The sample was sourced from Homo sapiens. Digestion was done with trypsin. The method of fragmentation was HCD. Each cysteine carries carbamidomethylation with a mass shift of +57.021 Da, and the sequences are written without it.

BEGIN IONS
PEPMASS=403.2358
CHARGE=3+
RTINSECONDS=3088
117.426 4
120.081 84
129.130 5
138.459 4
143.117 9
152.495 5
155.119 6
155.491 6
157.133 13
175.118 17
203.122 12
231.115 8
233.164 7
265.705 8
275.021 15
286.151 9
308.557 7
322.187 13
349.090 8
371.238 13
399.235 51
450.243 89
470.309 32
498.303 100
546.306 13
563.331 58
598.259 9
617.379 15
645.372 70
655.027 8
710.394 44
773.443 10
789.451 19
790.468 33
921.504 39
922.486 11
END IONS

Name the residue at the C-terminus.
Arginine, i.e. R.

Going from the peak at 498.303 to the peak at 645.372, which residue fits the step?
A gap of 147.069 fits phenylalanine (F), residue mass 147.068.

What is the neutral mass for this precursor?
1206.686 Da; that is (m/z − 1.00728) times 3.

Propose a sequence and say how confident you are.
RELVFLQFR
Posterior probability: 99%

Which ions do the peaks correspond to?
120.081 [Imm-F] | 175.118 [y1+] | 286.151 [b2+] | 322.187 [y2+] | 371.238 [a3+] | 399.235 [b3+] | 450.243 [y3+] | 470.309 [a4+] | 498.303 [b4+] | 546.306 [y4-NH3+] | 563.331 [y4+] | 617.379 [a5+] | 645.372 [b5+] | 710.394 [y5+]

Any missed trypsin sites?
Yes, 1: after R1.

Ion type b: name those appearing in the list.
b2, b3, b4 and b5.

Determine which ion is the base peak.
The peak at m/z 498.303 is assigned to b4+, which represents the first 4 residues (RELV), charge 1+.

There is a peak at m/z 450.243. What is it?
m/z 450.243 is due to y3+, that is, the last 3 residues (QFR), charge 1+.